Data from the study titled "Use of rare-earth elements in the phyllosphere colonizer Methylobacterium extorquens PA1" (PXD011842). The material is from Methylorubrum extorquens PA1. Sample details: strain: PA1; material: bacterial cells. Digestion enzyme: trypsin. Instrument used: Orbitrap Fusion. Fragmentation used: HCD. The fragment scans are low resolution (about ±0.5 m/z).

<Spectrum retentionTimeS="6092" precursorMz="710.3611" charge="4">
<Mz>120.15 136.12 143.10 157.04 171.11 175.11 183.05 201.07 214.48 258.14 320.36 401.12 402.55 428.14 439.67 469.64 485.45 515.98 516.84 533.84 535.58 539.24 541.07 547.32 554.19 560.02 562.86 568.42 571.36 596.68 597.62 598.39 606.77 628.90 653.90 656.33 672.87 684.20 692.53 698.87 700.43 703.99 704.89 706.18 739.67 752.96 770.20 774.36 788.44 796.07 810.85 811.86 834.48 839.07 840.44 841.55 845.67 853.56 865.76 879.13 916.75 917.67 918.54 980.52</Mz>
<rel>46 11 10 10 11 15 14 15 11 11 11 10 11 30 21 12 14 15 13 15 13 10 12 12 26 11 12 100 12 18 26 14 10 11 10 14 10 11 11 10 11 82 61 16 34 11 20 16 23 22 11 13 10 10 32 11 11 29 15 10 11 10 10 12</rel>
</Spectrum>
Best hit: EAGLRPSFFQDIAPDLLDFYDPRR (prob. 0.99)
Elemental formula: C130H192N34O38
Calculated monoisotopic mass: 2837.4137 Da
Intensity explained: 31%
Cleavages seen: 7 of 23
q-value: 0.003
Protein match: Glycosyltransferase (BK022_03235, A0A1S1P906)
Observed mass: 2837.415 Da
Residues the ladder does not order: E1-A2, L4-D11, P14-D21, P22-R23
Peak assignments: {"y11++": 703.99, "F immonium": 120.15, "y12++": 739.67, "b8-H2O+": 840.44, "y3+": 428.14, "y6+ or y14++": 853.56, "y13++": 796.07, "b2+": 201.07, "y1+": 175.11, "b2-H2O+": 183.05, "b3+": 258.14, "Y immonium": 136.12, "b8-H2O+ 13C": 841.55}